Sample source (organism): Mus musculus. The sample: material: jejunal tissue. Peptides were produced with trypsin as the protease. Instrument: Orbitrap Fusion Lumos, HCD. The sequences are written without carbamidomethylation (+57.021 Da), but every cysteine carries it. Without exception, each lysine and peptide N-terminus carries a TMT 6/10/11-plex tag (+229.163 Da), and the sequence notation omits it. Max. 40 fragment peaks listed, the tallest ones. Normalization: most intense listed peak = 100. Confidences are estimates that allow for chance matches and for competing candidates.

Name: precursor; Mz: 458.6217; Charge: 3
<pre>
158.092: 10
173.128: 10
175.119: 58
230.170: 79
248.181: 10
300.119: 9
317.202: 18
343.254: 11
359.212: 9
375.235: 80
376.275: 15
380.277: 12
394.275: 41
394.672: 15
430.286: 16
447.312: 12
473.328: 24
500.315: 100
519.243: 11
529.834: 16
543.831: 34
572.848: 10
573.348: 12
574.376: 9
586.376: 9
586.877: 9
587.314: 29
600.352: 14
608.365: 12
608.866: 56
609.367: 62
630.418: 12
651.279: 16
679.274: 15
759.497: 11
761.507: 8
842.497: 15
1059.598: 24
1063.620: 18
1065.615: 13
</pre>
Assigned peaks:
175.119,y1 +R
375.235,y3 +SI
587.314,y5 +PD
317.202,b1 +S
430.286,b2 +L
394.275,b3 2+ +K
500.315,b5 2+ +PD
543.831,b6 2+ +S
158.092,y1-NH3
300.119,PDS internal
230.170,whole tag
Candidate: SLKPDSIR
Estimated probability: 0.99
Error: -0.8 ppm; Intensity explained: 50%; Bond coverage: 6 of 7; From protein: Aflatoxin B1 aldehyde reductase member 2 (Akr7a2, Q8CG76); Location: 121-128; Taxon: Mus musculus; Observed mass: 1372.843 Da; Order not fixed by the main ion series: P4-D5